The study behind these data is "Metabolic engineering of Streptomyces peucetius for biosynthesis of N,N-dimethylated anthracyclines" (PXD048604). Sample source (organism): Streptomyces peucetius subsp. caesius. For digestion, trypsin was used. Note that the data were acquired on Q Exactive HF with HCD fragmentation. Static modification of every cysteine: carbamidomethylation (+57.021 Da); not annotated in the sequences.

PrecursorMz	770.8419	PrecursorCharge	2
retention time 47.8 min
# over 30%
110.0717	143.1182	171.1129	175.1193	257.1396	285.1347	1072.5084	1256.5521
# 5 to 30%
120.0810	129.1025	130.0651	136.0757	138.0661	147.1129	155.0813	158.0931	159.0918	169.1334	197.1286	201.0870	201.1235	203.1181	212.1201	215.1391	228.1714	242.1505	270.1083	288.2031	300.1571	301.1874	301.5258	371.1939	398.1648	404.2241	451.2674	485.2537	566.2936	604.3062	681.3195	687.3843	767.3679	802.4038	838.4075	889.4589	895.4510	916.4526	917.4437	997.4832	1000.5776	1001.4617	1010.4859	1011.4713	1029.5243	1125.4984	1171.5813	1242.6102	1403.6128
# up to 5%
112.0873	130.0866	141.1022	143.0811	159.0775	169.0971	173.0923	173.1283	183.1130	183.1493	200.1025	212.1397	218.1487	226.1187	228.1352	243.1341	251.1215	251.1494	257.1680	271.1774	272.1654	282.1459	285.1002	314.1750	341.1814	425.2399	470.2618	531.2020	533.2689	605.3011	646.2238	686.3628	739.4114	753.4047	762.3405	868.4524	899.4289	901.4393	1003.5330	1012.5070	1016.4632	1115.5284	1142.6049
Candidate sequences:
1. HFMDDTIDDYIR - almost certain, 99%
Mods: none
Formula: C67H97N17O23S
Monoisotopic mass: 1539.6664 Da
Intensity explained: 46%
Bonds covered: 10 of 11
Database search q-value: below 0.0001
Neutral mass: 1539.669 Da
Ion assignments:
110.0717 imm(H)
112.0873 imm(R-NH3)
120.0810 imm(F)
136.0757 imm(Y)
158.0931 y1-NH3
175.1193 y1
197.1286 int. TI-H2O
215.1391 int. TI
257.1396 a2
271.1774 y2-NH3
285.1347 b2
288.2031 y2
398.1648 b3-H2O
451.2674 y3
531.2020 b4
566.2936 y4
646.2238 b5
681.3195 y5
895.4510 y7
1010.4859 y8
1125.4984 y9
1256.5521 y10
1403.6128 y11
Likely co-fragmented peptide: GLEAVAYAYAEQTR, 2+, precursor 771.38. Ions: b2 171.1129, b3 300.1571, b4 371.1939, y3 404.2241, b5 470.2618, y4 533.2689, y5 604.3062, y6 767.3679, y7 838.4075, y9 1072.5084, y10 1171.5813, y11 1242.6102